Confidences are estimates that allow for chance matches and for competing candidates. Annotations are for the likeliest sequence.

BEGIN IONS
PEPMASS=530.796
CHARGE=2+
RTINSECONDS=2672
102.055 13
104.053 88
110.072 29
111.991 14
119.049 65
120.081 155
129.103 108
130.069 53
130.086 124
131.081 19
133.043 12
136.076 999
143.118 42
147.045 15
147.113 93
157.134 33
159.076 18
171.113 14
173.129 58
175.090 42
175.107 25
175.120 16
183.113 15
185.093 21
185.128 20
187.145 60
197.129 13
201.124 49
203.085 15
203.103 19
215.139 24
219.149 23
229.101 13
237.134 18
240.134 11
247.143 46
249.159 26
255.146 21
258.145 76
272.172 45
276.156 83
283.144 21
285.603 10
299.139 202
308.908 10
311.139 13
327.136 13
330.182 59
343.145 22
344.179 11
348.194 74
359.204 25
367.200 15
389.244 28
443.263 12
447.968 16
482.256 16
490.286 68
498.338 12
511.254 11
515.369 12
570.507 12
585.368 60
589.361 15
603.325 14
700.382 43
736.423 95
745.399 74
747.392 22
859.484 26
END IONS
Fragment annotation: 175.120 [y1 +R]; 272.172 [y2 +P]; 498.338 [y4 +LL]; 585.368 [y5 +S]; 745.399 [y6 +C[Carbamidomethyl]]; 203.103 [b2 +TT]; 255.146 [y2-NH3]; 185.093 [b2-H2O]; 175.107 [a2]; 133.043 [imm C(cam)]
Matches:
1. TTIC[Carbamidomethyl]SLLPR: fairly confident, 90%
PTMs: carbamidomethylation on C4 | Elemental formula: C45H81N13O14S | Calculated mass: 1059.5747 Da | Intensity explained: 8% | Protein: ABC transporter ATP-binding protein/permease (TPE_2324, S6A1M6) | Observed mass: 1059.577 Da | Stretches of unproven order: none

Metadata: Peptides were generated by digestion with trypsin. Note that the instrument was Q Exactive.